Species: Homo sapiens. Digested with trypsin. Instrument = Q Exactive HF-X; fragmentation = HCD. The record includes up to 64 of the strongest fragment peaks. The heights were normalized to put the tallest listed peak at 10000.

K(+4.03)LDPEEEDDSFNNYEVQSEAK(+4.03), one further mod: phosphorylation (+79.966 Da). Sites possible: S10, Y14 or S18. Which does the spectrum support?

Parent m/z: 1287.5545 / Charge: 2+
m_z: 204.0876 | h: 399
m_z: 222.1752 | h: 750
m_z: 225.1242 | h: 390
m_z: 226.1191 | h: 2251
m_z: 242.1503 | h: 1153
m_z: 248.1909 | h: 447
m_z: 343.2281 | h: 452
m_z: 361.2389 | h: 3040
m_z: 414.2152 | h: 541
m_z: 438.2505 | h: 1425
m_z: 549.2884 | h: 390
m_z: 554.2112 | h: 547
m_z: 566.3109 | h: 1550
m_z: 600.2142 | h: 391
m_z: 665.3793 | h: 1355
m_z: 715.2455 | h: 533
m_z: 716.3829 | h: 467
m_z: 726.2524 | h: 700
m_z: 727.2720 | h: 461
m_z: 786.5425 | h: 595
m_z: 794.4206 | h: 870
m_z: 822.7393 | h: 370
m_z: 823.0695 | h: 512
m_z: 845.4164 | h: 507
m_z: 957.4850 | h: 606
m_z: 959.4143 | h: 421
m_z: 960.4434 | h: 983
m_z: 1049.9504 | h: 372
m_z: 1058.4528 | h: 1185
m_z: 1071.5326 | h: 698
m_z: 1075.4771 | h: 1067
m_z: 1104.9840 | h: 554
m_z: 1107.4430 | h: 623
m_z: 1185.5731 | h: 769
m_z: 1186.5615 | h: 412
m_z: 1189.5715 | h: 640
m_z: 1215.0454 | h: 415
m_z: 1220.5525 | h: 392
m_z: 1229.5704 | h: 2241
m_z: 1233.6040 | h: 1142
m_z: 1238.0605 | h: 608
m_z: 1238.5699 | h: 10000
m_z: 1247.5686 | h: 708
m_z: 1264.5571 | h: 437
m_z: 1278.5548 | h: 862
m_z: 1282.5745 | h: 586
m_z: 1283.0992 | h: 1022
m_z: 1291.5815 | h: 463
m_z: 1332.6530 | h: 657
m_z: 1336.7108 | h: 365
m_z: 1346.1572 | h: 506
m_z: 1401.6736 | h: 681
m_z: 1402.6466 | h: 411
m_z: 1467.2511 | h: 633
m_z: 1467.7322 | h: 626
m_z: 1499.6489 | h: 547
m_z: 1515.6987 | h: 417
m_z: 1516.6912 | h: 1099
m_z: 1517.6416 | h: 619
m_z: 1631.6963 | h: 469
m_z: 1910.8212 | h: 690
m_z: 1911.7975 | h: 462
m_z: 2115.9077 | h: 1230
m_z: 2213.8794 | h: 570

Placement on S10 fits y9 at 1071.5326, y10 at 1185.5731 and y11 at 1332.6530; placement on Y14 does not. The fragment evidence, y4 at 438.2505, y5 at 566.3109 and y6 at 665.3793, agrees with S10 but not with S18. Site = S10; peptide = K(+4.03)LDPEEEDDS(+79.97)FNNYEVQSEAK(+4.03).

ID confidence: 0.99
Fragment annotation: y2 222.1752 | y4 438.2505 | y5 566.3109 | y6 665.3793 | y7 794.4206 | y8 957.4850 | y9 1071.5326 | y10 1185.5731 | y11 1332.6530 | y12 1499.6489 | y18 2213.8794 | y18 2+ 1107.4430 | b3 361.2389 | b6 716.3829 | b7 845.4164 | b8 960.4434 | b9 1075.4771 | y5-NH3 549.2884 | y12-H3PO4 1401.6736 | y13-H3PO4 1516.6912 | y14-H3PO4 1631.6963 | y18-H3PO4 2115.9077 | b3-H2O 343.2281 | b9-NH3 1058.4528 | b11-H3PO4 1291.5815 | b16-H3PO4 1910.8212 | precursor-H3PO4 2+ 1238.5699 | precursor-H2O 2+ 1278.5548 | internal PEEED 600.2142 | internal PEEEDD 715.2455